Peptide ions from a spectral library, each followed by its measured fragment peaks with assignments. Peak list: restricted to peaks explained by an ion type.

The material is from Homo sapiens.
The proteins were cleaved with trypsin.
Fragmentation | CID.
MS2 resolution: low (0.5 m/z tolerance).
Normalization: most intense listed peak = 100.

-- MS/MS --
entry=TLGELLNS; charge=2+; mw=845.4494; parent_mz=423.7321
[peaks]
[187.2 14] a2
[202.2 5] y2-H2O
[215.2 18] b2
[220.2 19] y2
[333.2 6] y3
[401.3 17] b4
[402.4 5] b4 iso1
[414.7 100] precursor-H2O²⁺
[446.3 12] y4
[514.3 12] b5
[515.3 3] b5 iso1
[609.4 7] b6-H2O
[614.3 18] y6-H2O
[627.4 34] b6
[628.3 12] b6 iso1
[632.3 10] y6
[724.4 9] b7-NH3
[741.4 17] b7
[742.4 7] b7 iso1
Probability correct: 0.99